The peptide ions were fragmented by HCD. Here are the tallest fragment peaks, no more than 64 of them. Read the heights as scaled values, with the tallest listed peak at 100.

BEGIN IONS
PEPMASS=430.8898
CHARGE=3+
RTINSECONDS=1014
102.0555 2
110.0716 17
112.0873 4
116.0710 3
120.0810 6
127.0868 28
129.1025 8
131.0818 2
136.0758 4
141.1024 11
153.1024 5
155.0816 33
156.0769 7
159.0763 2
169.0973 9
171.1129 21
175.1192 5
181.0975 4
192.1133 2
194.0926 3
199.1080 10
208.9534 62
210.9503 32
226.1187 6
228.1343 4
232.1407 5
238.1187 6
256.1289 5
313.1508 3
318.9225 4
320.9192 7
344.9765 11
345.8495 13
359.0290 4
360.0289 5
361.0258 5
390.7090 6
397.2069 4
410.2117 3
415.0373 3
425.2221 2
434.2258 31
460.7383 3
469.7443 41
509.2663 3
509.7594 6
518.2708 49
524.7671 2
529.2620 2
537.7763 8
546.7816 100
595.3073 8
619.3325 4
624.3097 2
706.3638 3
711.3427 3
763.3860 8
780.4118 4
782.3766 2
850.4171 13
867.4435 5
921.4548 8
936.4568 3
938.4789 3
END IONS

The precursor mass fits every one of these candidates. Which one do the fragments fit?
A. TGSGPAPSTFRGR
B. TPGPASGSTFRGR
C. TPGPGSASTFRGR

Answer: B, TPGPASGSTFRGR.

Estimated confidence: 0.99
Explained peaks:
112.0873 → immonium R-NH3
120.0810 → immonium F
127.0868 → internal PG-CO
131.0818 → internal AS-CO
141.1024 → internal PA-CO
155.0816 → internal PG
159.0763 → internal AS
169.0973 → internal PA
171.1129 → a2
175.1192 → y1
181.0975 → b2-H2O
199.1080 → b2
226.1187 → internal GPA
228.1343 → a3
232.1407 → y2
238.1187 → b3-H2O
256.1289 → b3
313.1508 → internal GPAS
345.8495 → y10+++
390.7090 → y7++
397.2069 → y12+++
434.2258 → y8++
460.7383 → y9-H2O++
469.7443 → y9++
509.2663 → y10-H2O++
509.7594 → y10-NH3++
518.2708 → y10++
537.7763 → y11-H2O++
546.7816 → y11++
595.3073 → y12++
619.3325 → y5-NH3
706.3638 → y6-NH3
763.3860 → y7-NH3
780.4118 → y7
850.4171 → y8-NH3
867.4435 → y8
921.4548 → y9-NH3
938.4789 → y9